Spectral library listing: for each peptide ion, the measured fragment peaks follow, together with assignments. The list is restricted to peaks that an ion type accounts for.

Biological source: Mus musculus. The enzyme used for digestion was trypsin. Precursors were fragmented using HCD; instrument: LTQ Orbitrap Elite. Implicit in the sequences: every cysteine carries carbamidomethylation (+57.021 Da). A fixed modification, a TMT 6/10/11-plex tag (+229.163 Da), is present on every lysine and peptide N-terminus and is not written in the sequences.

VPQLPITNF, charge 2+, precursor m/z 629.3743
- [120.081]=29 "imm(F)"
- [166.086]=6 "y1"
- [183.150]=36 "int LP-CO"
- [188.103]=3 "int TN-CO"
- [198.089]=2 "int TN-H2O"
- [198.124]=3 "int PQ-CO"
- [211.144]=16 "int LP"
- [215.140]=5 "int IT"
- [216.098]=16 "int TN"
- [226.119]=24 "int PQ"
- [230.171]=35 "whole tag"
- [263.103]=9 "y2-NH3"
- [280.129]=6 "y2"
- [294.182]=15 "int PIT-H2O"
- [301.244]=29 "a1"
- [312.192]=10 "int PIT"
- [329.239]=84 "b1"
- [339.203]=15 "int PQL"
- [364.151]=4 "y3-NH3"
- [426.293]=5 "b2"
- [436.256]=4 "int PQLP"
- [526.356]=15 "a3"
- [554.351]=100 "b3"
- [574.287]=2 "y5-NH3"
- [591.317]=2 "y5"
- [639.440]=37 "a4"
- [650.408]=3 "b4-NH3"
- [667.435]=99 "b4"
- [764.489]=5 "b5"
- [849.578]=5 "a6"
- [877.573]=5 "b6"
Probability: 99%

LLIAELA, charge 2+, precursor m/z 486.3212
- [102.055]=12 "imm(E)"
- [203.141]=13 "y2"
- [230.170]=100 "whole tag"
- [315.260]=18 "a1"
- [343.255]=53 "b1"
- [428.343]=10 "a2"
- [456.336]=50 "b2"
- [569.423]=82 "b3"
- [640.457]=65 "b4"
- [769.503]=22 "b5"
Probability: 90%

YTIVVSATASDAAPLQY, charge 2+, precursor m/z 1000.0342
- [101.071]=12 "imm(Q)"
- [136.075]=10 "imm(Y)"
- [169.097]=10 "int AP"
- [182.082]=18 "y1"
- [183.149]=58 "int PL-CO"
- [211.144]=27 "int PL"
- [230.170]=72 "whole tag"
- [242.150]=11 "int LQ"
- [292.130]=54 "y2-H2O"
- [293.113]=37 "y2-NH3"
- [310.140]=9 "y2"
- [339.204]=31 "int PLQ"
- [393.234]=30 "b1"
- [466.283]=8 "a2"
- [494.281]=57 "b2"
- [579.372]=22 "a3"
- [589.350]=12 "b3-H2O"
- [607.367]=78 "b3"
- [678.439]=8 "a4"
- [706.433]=100 "b4"
- [805.504]=60 "b5"
- [874.522]=20 "b6-H2O"
- [892.536]=31 "b6"
- [945.563]=10 "b7-H2O"
- [963.576]=7 "b7"
Probability: 99%